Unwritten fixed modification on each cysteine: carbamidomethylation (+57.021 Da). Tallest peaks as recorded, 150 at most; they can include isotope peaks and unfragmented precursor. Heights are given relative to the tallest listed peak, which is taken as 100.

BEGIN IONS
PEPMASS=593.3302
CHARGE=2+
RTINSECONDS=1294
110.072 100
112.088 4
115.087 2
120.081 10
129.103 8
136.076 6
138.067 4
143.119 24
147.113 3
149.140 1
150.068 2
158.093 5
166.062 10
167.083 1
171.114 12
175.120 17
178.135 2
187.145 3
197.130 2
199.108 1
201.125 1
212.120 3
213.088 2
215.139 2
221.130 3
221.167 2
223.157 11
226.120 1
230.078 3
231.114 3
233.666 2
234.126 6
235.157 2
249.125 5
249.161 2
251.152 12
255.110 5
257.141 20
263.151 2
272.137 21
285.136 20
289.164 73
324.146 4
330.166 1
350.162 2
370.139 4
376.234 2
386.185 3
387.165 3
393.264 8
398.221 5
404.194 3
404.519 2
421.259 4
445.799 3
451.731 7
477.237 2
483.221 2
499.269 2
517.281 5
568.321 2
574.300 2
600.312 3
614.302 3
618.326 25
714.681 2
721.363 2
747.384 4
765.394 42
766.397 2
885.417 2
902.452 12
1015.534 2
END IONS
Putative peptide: GLLHFTLDNR, 99%
Calculated mass: 1184.6302 Da; Intensity explained: 83%; Cleavages seen: 8 of 9; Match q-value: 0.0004; Protein's organism: Clonorchis sinensis; Measured neutral mass: 1184.646 Da; Order not fixed by the main ion series: G1-L2
Peak identities: 110.072: H immonium, 112.088: R-NH3 immonium, 120.081: F immonium, 143.119: a2, 158.093: y1-NH3, 171.114: b2, 175.120: y1, 187.145: internal-TL-CO, 197.130: internal-TL-H2O, 215.139: internal-TL, 221.130: internal-FT-CO, 223.157: internal-LH-CO, 230.078: internal-DN, 231.114: internal-FT-H2O, 249.125: internal-FT, 251.152: internal-LH, 257.141: internal-HF-CO, 272.137: y2-NH3, 285.136: internal-HF, 289.164: y2, 330.166: internal-TLD, 386.185: y3-H2O, 387.165: y3-NH3, 393.264: a4, 398.221: internal-LHF, 404.194: y3, 421.259: b4, 451.731: y7^2+, 477.237: internal-FTLD, 499.269: y4-H2O, 517.281: y4, 568.321: b5, 600.312: y5-H2O, 618.326: y5, 747.384: y6-H2O, 765.394: y6, 766.397: y6 M+1, 885.417: y7-NH3, 902.452: y7, 1015.534: y8

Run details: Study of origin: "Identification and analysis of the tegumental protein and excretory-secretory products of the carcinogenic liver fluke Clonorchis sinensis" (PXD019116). Organisms in this study: Rattus norvegicus and Clonorchis sinensis. Experimental condition: time: adult stage. For digestion, trypsin was used. Tandem mass spectra were obtained on LTQ Orbitrap Elite.